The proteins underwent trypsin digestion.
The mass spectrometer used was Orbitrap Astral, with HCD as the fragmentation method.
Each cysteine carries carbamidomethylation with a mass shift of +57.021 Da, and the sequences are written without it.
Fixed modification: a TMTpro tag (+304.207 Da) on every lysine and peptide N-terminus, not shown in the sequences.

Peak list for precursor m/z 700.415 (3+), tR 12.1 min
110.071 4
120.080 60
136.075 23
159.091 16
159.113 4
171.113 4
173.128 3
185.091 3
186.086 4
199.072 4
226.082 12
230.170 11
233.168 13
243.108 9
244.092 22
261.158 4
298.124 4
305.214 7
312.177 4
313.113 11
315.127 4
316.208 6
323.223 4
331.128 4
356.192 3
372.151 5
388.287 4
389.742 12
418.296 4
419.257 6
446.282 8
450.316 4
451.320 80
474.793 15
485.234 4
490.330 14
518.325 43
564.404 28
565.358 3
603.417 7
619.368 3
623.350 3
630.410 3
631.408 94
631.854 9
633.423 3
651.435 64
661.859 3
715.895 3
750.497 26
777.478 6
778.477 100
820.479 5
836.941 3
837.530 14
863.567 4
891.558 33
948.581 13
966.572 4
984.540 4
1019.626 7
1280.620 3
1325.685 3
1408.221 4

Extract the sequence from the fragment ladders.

Precursor m/z 700.415 at 3+ works out to 2098.223 Da neutral mass.

y ions in order from the C-terminus, measured from water plus a proton (19.018):
y1 451.320: +432.302 = K(+304.21)
y2 564.404: +113.084 = L/I
y3 651.435: +87.031 = S
y4 750.497: +99.062 = V
y5 837.530: +87.033 = S
y6 966.572: +129.042 = E
Remaining mass between the last y ion and MH+: 1132.66 = an unread stretch

b series from the N-terminal end, starting value H+ (1.007):
b? 419.257: +418.250 = tentatively N, or G + G, after taking off the terminal +304.21
b? 518.325: +99.068 = V
b? 631.408: +113.083 = L/I
b? 778.477: +147.069 = F
b? 891.558: +113.081 = L/I
b? 948.581: +57.023 = G
b? 1019.626: +71.045 = A

Given the precursor mass, the b ion at 1019.626 and the y ion at 966.572 break bonds that are 114.04 apart: N

That gives [gap 418.250]VLFLGANESVSLK; these steps do not settle the rest. I and L are not distinguished.

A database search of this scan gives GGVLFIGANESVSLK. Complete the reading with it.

[+304.2071]-GG accounts for the 418.250 gap (calc. 418.250).
The whole peptide comes to 2098.228 Da, against 2098.223 measured.

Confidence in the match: 0.99
Fragment annotation:
m/z 120.080: Imm-F
m/z 171.113: internal-IG
m/z 186.086: internal-AN
m/z 226.082: internal-NE-H2O
m/z 243.108: internal-GAN
m/z 244.092: internal-NE
m/z 261.158: internal-LF
m/z 305.214: cleaved tag
m/z 315.127: internal-ANE
m/z 356.192: internal-IGAN
m/z 372.151: internal-GANE
m/z 419.257: b2
m/z 451.320: y1
m/z 490.330: a3
m/z 518.325: b3
m/z 564.404: y2
m/z 603.417: a4
m/z 631.408: b4
m/z 633.423: y3-H2O
m/z 651.435: y3
m/z 750.497: y4
m/z 778.477: b5
m/z 837.530: y5
m/z 863.567: a6
m/z 891.558: b6
m/z 948.581: b7
m/z 966.572: y6
m/z 1019.626: b8